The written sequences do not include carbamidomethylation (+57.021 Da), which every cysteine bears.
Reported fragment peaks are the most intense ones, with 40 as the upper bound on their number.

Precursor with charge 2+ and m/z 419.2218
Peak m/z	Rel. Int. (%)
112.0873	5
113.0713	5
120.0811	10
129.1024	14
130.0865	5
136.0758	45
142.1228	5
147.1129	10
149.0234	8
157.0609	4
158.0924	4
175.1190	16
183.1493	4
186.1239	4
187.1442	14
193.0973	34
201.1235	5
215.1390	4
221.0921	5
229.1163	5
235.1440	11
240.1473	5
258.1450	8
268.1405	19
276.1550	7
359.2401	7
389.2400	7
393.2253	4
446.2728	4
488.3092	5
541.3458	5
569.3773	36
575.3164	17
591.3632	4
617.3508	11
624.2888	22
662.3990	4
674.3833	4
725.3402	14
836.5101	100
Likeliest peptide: GYEVIEK
P(correct): 99%
Intensity explained: 30%; Bond coverage: 5 of 6
Labelled peaks: {"immonium Y": 136.0758, "a2": 193.0973, "y1-H2O": 129.1024, "y5": 617.3508, "y1": 147.1129, "y2-H2O": 258.1450, "y3": 389.2400, "y2": 276.1550, "b2": 221.0921, "y1-NH3": 130.0865, "y4": 488.3092}

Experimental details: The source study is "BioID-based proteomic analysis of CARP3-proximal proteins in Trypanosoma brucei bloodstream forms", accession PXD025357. The sample under study is from Trypanosoma brucei. The study asks which proteins lie close to the flagellar tip protein CARP3, which is needed for social motility and tsetse fly salivary gland colonization in Trypanosoma brucei. Sample conditions: material: cells; time: bloodstream form. Peptides were produced with trypsin as the protease. The mass spectrometer was Q Exactive. Note that fragments of known charge are reported as if singly charged.